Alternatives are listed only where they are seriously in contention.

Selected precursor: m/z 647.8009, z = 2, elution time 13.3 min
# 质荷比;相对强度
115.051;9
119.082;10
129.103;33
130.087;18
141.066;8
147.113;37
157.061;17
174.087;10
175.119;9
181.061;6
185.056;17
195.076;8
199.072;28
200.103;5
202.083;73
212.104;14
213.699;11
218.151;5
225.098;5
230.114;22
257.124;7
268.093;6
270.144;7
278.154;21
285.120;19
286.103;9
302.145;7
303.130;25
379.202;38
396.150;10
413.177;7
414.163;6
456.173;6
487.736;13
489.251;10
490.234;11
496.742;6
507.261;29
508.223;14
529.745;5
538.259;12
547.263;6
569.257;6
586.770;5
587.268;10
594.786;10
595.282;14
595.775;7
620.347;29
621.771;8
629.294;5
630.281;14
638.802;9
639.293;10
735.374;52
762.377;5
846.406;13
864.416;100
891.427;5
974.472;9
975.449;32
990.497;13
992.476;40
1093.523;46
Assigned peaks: 864.416 is y7; 202.083 is b2; 735.374 is y6; 1093.523 is y9; 992.476 is y8; 379.202 is y3; 147.113 is y1; 129.103 is y1-H2O; 975.449 is y8-NH3; 620.347 is y5; 507.261 is y4; 303.130 is b3; 230.114 is internal-TQ; 278.154 is y2; 285.120 is b3-H2O; 130.087 is y1-NH3; 185.056 is b2-NH3; 212.104 is internal-TQ-H2O; 595.282 is y10-H2O^2; 487.736 is y8-H2O^2; 846.406 is y7-H2O; 538.259 is y9-H2O^2; 490.234 is y4-NH3; 174.087 is a2; 639.293 is p-NH3^2; 489.251 is y4-H2O; 974.472 is y8-H2O; 286.103 is b3-NH3; 638.802 is p-H2O^2; 595.775 is y10-NH3^2; 413.177 is b4-H2O; 414.163 is b4-NH3; 547.263 is y9^2; 496.742 is y8^2
ID: SNTQEDIQTMK
Assignment confidence: 0.99
Elemental formula: C51H87N15O22S; Calculated mass: 1293.5871 Da; Mass error: +0.1 ppm; Intensity explained: 75%; Cleavages seen: 9 of 10; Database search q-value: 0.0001; Species: Danio rerio

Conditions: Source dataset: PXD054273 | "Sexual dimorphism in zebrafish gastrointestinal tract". Biological source: Danio rerio. Sample conditions: material: gastrointestinal tract. Peptides were generated by digestion with trypsin. Acquisition details: instrument Q Exactive HF, fragmentation HCD.